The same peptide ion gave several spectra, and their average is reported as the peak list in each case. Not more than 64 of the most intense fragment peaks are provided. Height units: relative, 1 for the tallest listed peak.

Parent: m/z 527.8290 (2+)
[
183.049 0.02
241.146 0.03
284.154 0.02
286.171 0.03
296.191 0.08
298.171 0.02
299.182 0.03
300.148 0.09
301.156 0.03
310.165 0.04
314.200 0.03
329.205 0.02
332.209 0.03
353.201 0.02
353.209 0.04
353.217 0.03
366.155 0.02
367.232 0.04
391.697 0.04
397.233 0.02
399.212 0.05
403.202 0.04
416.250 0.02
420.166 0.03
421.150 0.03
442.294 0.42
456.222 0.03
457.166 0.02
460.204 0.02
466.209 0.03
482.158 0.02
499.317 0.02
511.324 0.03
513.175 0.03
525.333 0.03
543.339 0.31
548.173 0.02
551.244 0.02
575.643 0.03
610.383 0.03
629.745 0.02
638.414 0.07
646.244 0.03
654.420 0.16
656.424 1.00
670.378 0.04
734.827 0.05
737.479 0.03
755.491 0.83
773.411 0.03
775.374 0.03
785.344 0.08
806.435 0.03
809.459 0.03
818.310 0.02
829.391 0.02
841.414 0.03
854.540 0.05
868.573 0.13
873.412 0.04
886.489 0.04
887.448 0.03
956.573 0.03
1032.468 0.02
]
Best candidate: ADIVITPVVK (prob. 99%)
Monoisotopic mass: 1053.6434 Da
Share of listed intensity explained: 66%
Bonds covered: 6 of 9
Residues whose order the peaks leave open: A1-D2, P7-V8, V9-K10
Interpreted peaks: y4 = 442.294 | y5 = 543.339 | y6 = 656.424 | y7 = 755.491 | y8 = 868.573 | b3 = 300.148 | b4 = 399.212 | b8 = 809.459 | y5-H2O = 525.333 | y6-H2O = 638.414 | y7-H2O = 737.479 | internal PVV = 296.191 | internal TPV = 298.171 | internal VIT = 314.200 | internal TPVV = 397.233 | b3 13C = 301.156

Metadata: The material is from Zea mays. Fragmentation technique: CID.